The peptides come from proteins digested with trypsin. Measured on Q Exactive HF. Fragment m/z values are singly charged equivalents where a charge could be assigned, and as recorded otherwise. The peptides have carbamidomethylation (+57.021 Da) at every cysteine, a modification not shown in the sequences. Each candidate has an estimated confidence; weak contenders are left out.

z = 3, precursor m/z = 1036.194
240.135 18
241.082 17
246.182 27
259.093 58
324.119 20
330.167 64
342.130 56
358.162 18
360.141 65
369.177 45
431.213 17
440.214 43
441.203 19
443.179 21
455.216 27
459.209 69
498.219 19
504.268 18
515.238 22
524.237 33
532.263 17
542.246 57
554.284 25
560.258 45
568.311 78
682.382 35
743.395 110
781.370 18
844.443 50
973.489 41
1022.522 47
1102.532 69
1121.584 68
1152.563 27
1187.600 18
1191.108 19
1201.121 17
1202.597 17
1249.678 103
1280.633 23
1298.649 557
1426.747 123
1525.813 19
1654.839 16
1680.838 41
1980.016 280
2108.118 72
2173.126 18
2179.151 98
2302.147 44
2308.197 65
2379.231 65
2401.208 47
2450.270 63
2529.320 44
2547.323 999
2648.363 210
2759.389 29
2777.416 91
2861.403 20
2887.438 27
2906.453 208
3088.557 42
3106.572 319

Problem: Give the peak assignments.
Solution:
| m/z | ion |
|---|---|
| 246.182 | y2 |
| 504.268 | y4 |
| 743.395 | y7 |
| 844.443 | y8 |
| 973.489 | y9 |
| 1102.532 | y10 |
| 1298.649 | y12 |
| 1426.747 | y13 |
| 1525.813 | y14 |
| 1980.016 | y18 |
| 2108.118 | y19 |
| 2179.151 | y20 |
| 2308.197 | y21 |
| 2379.231 | y22 |
| 2450.270 | y23 |
| 2547.323 | y24 |
| 2648.363 | y25 |
| 2777.416 | y26 |
| 2906.453 | y27 |
| 330.167 | b3 |
| 459.209 | b4 |
| 560.258 | b5 |
| 1680.838 | b16 |
| 2861.403 | b27 |
| 1280.633 | y12-H2O |
| 2529.320 | y24-H2O |
| 2759.389 | y26-H2O |
| 441.203 | b4-H2O |
| 542.246 | b5-H2O |
| 781.370 | b8-H2O |
| 431.213 | a4 |
| 532.263 | a5 |
| 3106.572 | parent |
| 240.135 | internal PAA |
| 241.082 | internal EE-H2O |
| 259.093 | internal EE |
| 342.130 | internal EET-H2O |
| 358.162 | internal VEE |
| 360.141 | internal EET |
| 369.177 | internal PAAE |
| 440.214 | internal PAAEA |
| 455.216 | internal PVEE |
| 498.219 | internal PAAEE |
| 554.284 | internal PVEEV |
| 568.311 | internal PAAEAK |
| 682.382 | internal PVEEVK |

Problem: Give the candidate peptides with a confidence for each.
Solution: TVEETPAAEAKPVEEVKPVEETPAAEEVK [99%]